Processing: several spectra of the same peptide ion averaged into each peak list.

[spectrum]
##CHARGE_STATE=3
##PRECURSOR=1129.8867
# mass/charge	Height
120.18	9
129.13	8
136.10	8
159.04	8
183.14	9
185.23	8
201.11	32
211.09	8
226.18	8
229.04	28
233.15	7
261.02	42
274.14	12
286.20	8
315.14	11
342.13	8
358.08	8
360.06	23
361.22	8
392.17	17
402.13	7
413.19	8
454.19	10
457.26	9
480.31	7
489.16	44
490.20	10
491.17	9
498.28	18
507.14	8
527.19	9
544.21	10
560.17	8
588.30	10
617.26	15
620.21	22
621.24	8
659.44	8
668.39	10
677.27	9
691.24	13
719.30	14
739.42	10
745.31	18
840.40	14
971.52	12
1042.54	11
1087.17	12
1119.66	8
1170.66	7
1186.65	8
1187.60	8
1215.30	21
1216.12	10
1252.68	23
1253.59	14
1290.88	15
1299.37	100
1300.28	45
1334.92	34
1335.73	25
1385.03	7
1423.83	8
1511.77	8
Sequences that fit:
1) DIMEMVAPAGPMYQAGTLSGN[+0.9840]PLAMTAGIHTLK | possible, 55%
2) DIMEMVAPAGPMYQ[+0.9840]AGTLSGNPLAMTAGIHTLK | possible, 40%
Peak labels (top candidate): y_1-H2O 129.13 | Imm-Y 136.10 | a_2 201.11 | b_2-H2O 211.09 | b_2 229.04 | b_3-H2O 342.13 | b_3 360.06 | y_3 361.22 | y_4-H2O 480.31 | b_4 489.16 | b_4 M+1 490.20 | y_4 498.28 | b_5 620.21 | b_5 M+1 621.24 | y_6 668.39 | a_6 691.24 | b_6 719.30 | y_7 739.42 | y_8 840.40 | y_9 971.52 | y_10 1042.54 | y_12 1252.68 | y_12 M+1 1253.59 | y_26++ 1299.37 | y_27++ 1334.92 | y_28++ 1385.03 | y_15 1511.77

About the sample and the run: Organism of origin: Zea mays. The fragmentation method was HCD. MS2 resolution: low (0.5 m/z tolerance).